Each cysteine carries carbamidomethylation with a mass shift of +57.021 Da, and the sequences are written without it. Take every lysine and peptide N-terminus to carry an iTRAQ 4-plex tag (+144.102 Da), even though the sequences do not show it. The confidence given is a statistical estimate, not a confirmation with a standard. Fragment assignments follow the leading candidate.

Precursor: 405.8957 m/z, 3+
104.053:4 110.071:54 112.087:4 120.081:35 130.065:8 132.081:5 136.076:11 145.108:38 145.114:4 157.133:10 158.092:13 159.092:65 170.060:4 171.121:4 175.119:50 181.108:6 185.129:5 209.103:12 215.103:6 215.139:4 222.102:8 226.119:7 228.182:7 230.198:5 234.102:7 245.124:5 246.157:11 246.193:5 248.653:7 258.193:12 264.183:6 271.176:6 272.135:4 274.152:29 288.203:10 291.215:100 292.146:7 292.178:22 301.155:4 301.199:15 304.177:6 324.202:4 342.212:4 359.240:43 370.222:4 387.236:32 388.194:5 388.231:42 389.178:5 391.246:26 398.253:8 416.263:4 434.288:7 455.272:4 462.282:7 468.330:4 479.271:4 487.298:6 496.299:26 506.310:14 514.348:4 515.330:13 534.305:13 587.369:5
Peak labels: 159.09 = Imm-W, 110.07 = Imm-H, 175.12 = y1, 359.24 = y3, 145.11 = intact tag, 120.08 = Imm-F, 387.24 = b2, 274.15 = b1, 496.30 = y4, 506.31 = a3, 158.09 = y1-NH3, 534.31 = b3, 209.10 = int HA, 246.16 = a1, 288.20 = y2, 157.13 = int AL-CO, 248.65 = y4++, 181.11 = int HA-CO, 271.18 = y2-NH3, 185.13 = int AL, 342.21 = y3-NH3, 479.27 = y4-NH3, 112.09 = Imm-R-NH3
Best hit: ELFWHALR
Assignment confidence: high, 99%
Other possibilities: none close
Modified residues: only the fixed ones | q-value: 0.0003 | Measured neutral mass: 1214.665 Da

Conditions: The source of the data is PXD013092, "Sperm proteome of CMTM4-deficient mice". Organism: Mus musculus. Sample conditions: material: sperm; itraq mix: Cmtm4 knockout and wild type. Protease: trypsin. Instrument | Q Exactive.